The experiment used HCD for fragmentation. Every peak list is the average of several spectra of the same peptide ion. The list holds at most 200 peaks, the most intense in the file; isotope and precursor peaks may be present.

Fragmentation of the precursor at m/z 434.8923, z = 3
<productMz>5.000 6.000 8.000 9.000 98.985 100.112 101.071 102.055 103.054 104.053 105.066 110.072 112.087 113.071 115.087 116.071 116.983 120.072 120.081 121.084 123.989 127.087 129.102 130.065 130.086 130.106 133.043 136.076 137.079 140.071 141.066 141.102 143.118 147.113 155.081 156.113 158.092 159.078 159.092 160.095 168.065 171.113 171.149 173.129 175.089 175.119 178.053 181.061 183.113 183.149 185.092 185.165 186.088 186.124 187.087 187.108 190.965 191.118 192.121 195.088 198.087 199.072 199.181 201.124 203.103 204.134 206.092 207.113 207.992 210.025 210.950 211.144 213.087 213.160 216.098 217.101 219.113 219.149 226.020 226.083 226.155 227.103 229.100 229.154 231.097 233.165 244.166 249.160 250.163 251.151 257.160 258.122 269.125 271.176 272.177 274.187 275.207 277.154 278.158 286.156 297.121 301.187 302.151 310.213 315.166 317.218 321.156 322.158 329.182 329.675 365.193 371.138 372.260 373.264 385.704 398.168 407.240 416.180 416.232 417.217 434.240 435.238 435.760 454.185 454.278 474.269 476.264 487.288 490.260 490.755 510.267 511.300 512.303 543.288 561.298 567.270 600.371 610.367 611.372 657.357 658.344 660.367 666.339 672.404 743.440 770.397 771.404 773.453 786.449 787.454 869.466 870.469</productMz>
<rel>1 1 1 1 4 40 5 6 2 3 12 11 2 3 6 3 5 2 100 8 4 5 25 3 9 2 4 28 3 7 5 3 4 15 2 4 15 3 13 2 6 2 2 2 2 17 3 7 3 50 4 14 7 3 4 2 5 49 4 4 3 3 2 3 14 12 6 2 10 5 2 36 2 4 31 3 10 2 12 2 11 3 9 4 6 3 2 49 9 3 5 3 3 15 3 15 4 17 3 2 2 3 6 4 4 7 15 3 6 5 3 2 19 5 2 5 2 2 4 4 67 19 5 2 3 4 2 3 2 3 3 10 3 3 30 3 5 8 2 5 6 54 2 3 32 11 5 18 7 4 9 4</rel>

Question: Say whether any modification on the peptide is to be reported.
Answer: Yes. Modification(s): carbamidomethylation on C6.

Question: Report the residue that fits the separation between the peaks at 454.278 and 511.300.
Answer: Peak-to-peak difference 57.022; matches glycine (G), residue mass 57.021.

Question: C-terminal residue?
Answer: K (lysine).

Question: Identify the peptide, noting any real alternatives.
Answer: AFSQVC[Carbamidomethyl]VGHLGK
Match confidence: firm, 99%

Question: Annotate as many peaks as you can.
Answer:
imm(F)	120.081
a2	191.118
y1-H2O	129.102
y1	147.113
y2	204.134
y7	770.397
imm(H)	110.072
y5	511.300
b2	219.113
y8	869.466
y1-NH3	130.086
y6	610.367
imm(F) isotope	121.084
y3	317.218
imm(Q)	101.071
y7 isotope	771.404
imm(C(cam))	133.043
a2 isotope	192.121
y8 isotope	870.469
int SQV	315.166
int GHLG	365.193
y9-NH3^2+	490.755
y5 isotope	512.303
y2-H2O	186.124
y4	454.278
y1-H2O isotope	130.106
y2-NH3	187.108
int C[Carbamidomethyl]VGH	454.185
y6 isotope	611.372
y7^2+	385.704
int VGHL	407.240